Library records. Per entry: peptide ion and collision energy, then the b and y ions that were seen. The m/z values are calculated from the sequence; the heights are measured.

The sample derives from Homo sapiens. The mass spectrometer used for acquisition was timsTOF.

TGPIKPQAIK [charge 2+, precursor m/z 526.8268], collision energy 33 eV
260.197 73 y2
369.213 59 b4
459.293 54 y4
556.345 100 y5
684.440 57 y6
722.420 45 b7
793.457 76 b8
797.524 81 y7
894.577 56 y8
906.541 83 b9

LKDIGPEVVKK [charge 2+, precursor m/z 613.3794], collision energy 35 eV
275.208 56 y2
357.213 40 b3
374.276 100 y3
470.297 66 b4
473.345 63 y4
699.440 63 y6
756.461 28 y7
869.545 42 y8
984.572 71 y9
1112.667 22 y10

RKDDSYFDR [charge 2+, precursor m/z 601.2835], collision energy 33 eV
290.146 38 y2
400.230 62 b3
515.257 89 b4
602.289 100 b5
687.310 69 y5
765.353 52 b6
802.337 34 y6
917.364 69 y7
1027.448 62 b8
1045.458 29 y8

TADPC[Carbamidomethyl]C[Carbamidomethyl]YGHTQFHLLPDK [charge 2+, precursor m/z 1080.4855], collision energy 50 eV
359.193 100 y3
385.172 80 b4
472.277 15 y4
585.361 18 y5
722.420 7 y6
868.296 20 b7
997.547 44 y8
1062.377 88 b9

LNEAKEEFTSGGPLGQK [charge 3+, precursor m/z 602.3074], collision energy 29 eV
228.134 64 b2
271.668 51 y5^2
332.193 52 y3
357.177 45 b3
407.701 55 b7^2
445.277 41 y4
496.264 70 y10^2
531.759 100 b9^2
542.330 43 y5
575.275 51 b10^2
599.351 83 y6
656.373 85 y7
689.354 66 y13^2
724.873 47 y14^2
743.405 90 y8
814.394 42 b7
844.452 34 y9
846.415 64 y16^2
961.463 49 b8
991.521 45 y10
1120.563 24 y11
1263.585 7 b12

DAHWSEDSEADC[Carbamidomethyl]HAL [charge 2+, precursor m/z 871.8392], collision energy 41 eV
324.130 100 b3
340.198 72 y3
500.229 83 y4
510.210 23 b4
597.242 37 b5
615.255 37 y5
726.284 51 b6
815.335 54 y7
841.311 46 b7
902.367 64 y8
1017.394 71 y9
1057.386 15 b9
1128.423 50 b10
1146.437 21 y10
1233.469 22 y11
1243.450 19 b11
1403.480 27 b12